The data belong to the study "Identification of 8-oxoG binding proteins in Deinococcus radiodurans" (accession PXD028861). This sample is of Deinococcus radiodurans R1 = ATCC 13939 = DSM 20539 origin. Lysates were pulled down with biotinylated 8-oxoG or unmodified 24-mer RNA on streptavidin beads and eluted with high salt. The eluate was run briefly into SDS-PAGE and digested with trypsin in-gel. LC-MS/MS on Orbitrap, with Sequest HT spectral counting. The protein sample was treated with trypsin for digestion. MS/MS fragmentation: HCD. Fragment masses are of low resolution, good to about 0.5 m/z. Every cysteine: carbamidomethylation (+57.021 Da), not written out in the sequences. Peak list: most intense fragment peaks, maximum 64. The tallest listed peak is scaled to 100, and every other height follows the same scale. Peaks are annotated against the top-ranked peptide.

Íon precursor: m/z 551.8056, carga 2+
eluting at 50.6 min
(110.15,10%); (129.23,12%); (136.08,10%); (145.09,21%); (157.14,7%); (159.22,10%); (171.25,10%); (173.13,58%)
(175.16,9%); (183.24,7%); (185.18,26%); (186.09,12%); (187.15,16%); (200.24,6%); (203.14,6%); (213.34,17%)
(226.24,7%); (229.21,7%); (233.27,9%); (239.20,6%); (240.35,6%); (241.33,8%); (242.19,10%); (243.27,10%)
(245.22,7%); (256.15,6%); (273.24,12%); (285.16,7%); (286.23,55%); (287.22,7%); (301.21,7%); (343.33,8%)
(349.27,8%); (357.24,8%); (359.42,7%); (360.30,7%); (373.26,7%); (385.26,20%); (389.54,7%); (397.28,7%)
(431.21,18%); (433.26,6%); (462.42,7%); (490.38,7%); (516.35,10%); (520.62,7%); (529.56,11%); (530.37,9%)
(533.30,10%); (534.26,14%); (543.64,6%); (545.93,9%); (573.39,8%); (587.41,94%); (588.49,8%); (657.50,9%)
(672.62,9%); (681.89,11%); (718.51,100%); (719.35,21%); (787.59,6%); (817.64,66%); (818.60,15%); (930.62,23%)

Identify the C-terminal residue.
Residue: arginine (R).

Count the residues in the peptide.
The peptide has 11 residues.

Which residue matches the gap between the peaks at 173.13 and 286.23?
The peaks are 113.10 apart, matching leucine or isoleucine (L/I) with residue mass 113.08.

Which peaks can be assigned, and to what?
a2 (145.09), y1-H2O (157.14), b2 (173.13), y1 (175.16), y2-NH3 (229.21), b3 (286.23), y3-NH3 (343.33), a4 (357.24), y3 (360.30), b4 (385.26), y4 (431.21), b5 (516.35), y5 (530.37), b6 (573.39), y6 (587.41), y6 M+1 (588.49), y7 (718.51), y7 M+1 (719.35), y8 (817.64), y8 M+1 (818.60), y9 (930.62)

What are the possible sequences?
- TALVMGVANAR | 0.99

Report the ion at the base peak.
m/z 718.51 is assigned as y7, that is, the last 7 residues (MGVANAR), charge 1+.

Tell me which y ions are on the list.
y1, y3, y4, y5, y6, y7, y8 and y9.

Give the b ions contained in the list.
b2, b3, b4, b5 and b6.

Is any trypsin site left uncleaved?
Zero.